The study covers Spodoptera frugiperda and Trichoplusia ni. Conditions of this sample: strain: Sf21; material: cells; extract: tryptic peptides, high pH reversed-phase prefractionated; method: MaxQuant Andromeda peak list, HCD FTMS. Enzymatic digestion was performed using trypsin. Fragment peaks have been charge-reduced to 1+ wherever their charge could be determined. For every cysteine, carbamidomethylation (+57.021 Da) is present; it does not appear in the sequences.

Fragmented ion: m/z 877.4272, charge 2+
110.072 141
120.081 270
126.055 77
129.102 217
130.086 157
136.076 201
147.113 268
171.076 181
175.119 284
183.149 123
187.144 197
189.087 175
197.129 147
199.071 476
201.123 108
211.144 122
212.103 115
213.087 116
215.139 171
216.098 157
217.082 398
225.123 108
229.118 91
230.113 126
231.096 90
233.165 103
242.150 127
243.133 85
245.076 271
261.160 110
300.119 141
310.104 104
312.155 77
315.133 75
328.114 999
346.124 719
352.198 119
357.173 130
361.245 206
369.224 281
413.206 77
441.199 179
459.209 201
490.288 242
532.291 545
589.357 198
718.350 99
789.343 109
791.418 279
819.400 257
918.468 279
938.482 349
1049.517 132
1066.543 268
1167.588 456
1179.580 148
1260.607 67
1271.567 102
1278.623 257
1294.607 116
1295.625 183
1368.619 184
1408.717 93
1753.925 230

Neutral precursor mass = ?
In daltons, 1752.840, from (m/z − 1.00728) × 2.

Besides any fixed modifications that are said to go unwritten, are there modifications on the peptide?
Yes, namely deamidation on N1.

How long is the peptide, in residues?
15 residues in total.

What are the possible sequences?
1. N[Deamidated]TELQTQFSDVETLK - confident, 98%

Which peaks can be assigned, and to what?
y1 at 147.113 | y3 at 361.245 | y4 at 490.288 | y5 at 589.357 | y7 at 791.418 | y8 at 938.482 | y9 at 1066.543 | y10 at 1167.588 | b2 at 217.082 | b3 at 346.124 | b4 at 459.209 | y1-H2O at 129.102 | y1-NH3 at 130.086 | y9-NH3 at 1049.517 | y11-NH3 at 1278.623 | b2-H2O at 199.071 | b3-H2O at 328.114 | b4-H2O at 441.199 | a2 at 189.087 | internal TL-CO at 187.144 | internal TL-H2O at 197.129 | internal VE-CO at 201.123 | internal QT-H2O at 212.103 | internal TE-H2O at 213.087 | internal TL at 215.139 | internal EL-H2O at 225.123 | internal VE at 229.118 | internal QT at 230.113 | internal TE at 231.096 | internal LQ at 242.150 | internal EL at 243.133 | immonium F at 120.081